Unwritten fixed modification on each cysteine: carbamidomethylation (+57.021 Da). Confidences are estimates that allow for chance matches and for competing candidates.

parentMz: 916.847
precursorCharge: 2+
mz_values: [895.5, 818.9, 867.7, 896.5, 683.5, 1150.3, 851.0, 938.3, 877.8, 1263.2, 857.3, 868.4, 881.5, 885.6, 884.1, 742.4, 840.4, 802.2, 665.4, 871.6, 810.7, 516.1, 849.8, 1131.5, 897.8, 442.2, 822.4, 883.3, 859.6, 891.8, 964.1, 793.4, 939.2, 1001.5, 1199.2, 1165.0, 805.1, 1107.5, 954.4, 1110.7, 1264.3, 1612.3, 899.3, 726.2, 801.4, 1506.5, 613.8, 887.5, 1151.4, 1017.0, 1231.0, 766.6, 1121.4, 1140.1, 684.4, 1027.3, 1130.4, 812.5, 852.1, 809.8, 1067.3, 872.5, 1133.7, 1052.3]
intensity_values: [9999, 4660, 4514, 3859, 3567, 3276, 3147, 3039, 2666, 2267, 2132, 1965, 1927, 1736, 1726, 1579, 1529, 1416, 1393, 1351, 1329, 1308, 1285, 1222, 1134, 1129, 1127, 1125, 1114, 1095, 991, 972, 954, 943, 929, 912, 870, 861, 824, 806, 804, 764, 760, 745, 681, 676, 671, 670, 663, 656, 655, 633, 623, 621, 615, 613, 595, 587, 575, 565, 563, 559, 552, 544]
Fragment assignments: 938.3 y(7), 1150.3 y(9) +PD, 809.8 y(13)²⁺, 442.2 b(4), 683.5 b(6) +KL, 895.5 b(8) +PD, 840.4 y(7)-H3PO4, 1052.3 y(9)-H3PO4, 665.4 b(6)-H2O, 867.7 precursor-H3PO4²⁺, 684.4 b(6)+i, 896.5 b(8)+i, 939.2 y(7)+i, 1151.4 y(9)+i
Likeliest peptide: VDLNKLPDPET(+79.97)S(+79.97)DDD
How sure: 0.99
Mods: phosphorylation on T11 and phosphorylation on S12
Elemental formula: C69H111N17O37P2
Calculated monoisotopic mass: 1831.6802 Da
Cleavages seen: 4 of 14
Protein: Ethylene-responsive transcription factor RAP2-10 (RAP2-10, Q9SW63)
Species: Arabidopsis thaliana
Precursor neutral mass: 1831.679 Da
Order not shown by the fragments: V1-D2, L3-N4, K5-L6, P7-D8, P9-D15

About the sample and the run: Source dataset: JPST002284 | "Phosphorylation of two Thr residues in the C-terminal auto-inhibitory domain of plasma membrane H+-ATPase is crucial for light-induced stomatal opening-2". This one is from Arabidopsis thaliana. Sample conditions: material: guard cell protoplasts; extract: phosphopeptide enrichment (HAMMOC titania). Protein digestion was performed with trypsin. Instrument | LTQ Orbitrap. Low-resolution MS/MS; allow 0.5 m/z on fragment masses.